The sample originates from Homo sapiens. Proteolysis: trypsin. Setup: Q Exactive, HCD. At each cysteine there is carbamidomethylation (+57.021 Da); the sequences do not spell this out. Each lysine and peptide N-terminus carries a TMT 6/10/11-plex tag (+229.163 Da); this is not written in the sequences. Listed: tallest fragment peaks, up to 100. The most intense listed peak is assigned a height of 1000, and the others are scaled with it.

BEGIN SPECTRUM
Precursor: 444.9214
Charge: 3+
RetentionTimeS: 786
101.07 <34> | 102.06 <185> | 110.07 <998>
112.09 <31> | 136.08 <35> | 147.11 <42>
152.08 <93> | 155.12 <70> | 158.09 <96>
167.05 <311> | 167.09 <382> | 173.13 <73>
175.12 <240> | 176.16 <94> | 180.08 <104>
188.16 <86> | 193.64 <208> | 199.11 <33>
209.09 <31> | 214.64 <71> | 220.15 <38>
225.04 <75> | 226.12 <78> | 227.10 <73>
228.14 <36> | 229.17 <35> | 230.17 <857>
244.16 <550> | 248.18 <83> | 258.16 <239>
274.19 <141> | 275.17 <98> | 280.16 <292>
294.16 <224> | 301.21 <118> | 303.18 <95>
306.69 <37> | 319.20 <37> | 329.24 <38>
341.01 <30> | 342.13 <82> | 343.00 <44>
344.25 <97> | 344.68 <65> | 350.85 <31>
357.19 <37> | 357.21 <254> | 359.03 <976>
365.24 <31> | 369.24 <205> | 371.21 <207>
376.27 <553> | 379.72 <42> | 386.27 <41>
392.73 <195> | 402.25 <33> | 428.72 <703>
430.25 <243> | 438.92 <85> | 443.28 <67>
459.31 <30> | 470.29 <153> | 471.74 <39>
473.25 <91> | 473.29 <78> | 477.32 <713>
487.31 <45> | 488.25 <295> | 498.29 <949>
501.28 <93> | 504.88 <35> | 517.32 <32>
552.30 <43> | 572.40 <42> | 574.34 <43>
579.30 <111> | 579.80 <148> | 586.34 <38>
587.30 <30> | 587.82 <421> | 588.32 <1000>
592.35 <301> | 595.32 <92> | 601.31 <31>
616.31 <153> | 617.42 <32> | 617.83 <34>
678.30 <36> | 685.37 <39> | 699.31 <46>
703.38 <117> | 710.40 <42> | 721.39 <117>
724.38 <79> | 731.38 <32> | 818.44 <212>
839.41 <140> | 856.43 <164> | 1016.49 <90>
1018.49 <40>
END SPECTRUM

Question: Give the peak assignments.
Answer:
* 376.27 = y1 +K
* 477.32 = y2 +T
* 592.35 = y3 +D
* 721.39 = y4 +E
* 818.44 = y5 +P
* 386.27 = b1 +R
* 193.64 = b1^2
* 258.16 = b2^2 +E
* 306.69 = b3^2 +P
* 371.21 = b4^2 +E
* 856.43 = b5 +D
* 428.72 = b5^2
* 459.31 = y2-H2O
* 574.34 = y3-H2O
* 703.38 = y4-H2O
* 498.29 = b2-NH3
* 724.38 = b4-NH3
* 839.41 = b5-NH3
* 487.31 = a2
* 438.92 = parent-H2O^3
* 342.13 = internal-PED
* 102.06 = immonium E
* 112.09 = immonium R-NH3
* 230.17 = cleaved tag

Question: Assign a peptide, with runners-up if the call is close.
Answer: REPEDTK (prob. 0.99)

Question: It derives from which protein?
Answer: Peptidylprolyl isomerase domain and WD repeat-containing protein 1 (PPWD1, Q96BP3), residues 454 to 460.